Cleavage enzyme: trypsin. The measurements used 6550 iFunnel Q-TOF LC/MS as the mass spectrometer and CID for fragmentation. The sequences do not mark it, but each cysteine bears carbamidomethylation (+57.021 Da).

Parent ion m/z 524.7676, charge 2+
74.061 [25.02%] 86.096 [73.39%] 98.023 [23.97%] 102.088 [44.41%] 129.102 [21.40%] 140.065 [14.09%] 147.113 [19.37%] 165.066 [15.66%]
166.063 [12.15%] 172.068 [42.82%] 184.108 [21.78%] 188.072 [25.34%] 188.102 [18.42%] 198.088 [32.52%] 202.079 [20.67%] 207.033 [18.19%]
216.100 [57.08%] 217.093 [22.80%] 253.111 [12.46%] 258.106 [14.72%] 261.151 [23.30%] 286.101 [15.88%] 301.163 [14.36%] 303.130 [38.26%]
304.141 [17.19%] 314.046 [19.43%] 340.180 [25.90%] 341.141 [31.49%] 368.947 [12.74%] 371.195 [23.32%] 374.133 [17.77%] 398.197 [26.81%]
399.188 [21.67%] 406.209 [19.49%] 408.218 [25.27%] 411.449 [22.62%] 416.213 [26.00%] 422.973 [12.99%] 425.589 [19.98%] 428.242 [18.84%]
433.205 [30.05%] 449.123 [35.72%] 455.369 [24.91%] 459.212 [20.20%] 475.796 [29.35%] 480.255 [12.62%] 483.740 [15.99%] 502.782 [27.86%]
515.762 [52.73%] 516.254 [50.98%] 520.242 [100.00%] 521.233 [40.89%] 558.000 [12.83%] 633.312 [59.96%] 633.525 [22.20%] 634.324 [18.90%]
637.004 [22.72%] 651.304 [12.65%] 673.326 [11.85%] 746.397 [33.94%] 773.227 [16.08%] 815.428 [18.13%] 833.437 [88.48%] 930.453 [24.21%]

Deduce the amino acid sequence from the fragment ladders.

A precursor at m/z 524.7676 with charge 2+ means a neutral mass of 1047.521 Da.

The y-ion series, read from the C-terminus, with a start of 19.018 (water plus a proton):
y1 147.113: +128.095 = K
y2 261.151: +114.038 = N
y4 433.205: +172.054 = maybe D + G; order not shown
y5 520.242: +87.037 = S
y6 633.312: +113.070 = L/I
y7 746.397: +113.085 = L/I
y8 833.437: +87.040 = S
Intact peptide (MH+) less the final y ion: 215.09 = maybe N + T, or Q + S; order not shown

Here is the b series, read from the N-terminus and starting from a proton (1.007):
b2 216.100: +215.093 = maybe N + T, or Q + S; order not shown
b3 303.130: +87.030 = S
b4 416.213: +113.083 = L/I

Putting the steps together: [gap 215.093]SLLS[gap 172.054]NK. This is not a full sequence. Any L could be I.

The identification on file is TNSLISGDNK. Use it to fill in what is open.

Gap 215.093 -> TN (215.091)
Gap 172.054 -> GD (172.048)
The peptide's calculated mass is 1047.520 Da.

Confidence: very high, 99%
Annotation: a1 at 74.061; L/I immonium at 86.096; y1-H2O at 129.102; y1 at 147.113; a2 at 188.102; b2-H2O at 198.088; b2 at 216.100; y2 at 261.151; b3-NH3 at 286.101; b3 at 303.130; SGDN internal at 374.133; b4-H2O at 398.197; b4-NH3 at 399.188; y8-H2O++ at 408.218; b4 at 416.213; y4 at 433.205; precursor-H2O++ at 515.762; precursor-NH3++ at 516.254; y5 at 520.242; y6 at 633.312; y7 at 746.397; y8-H2O at 815.428; y8 at 833.437; y9-NH3 at 930.453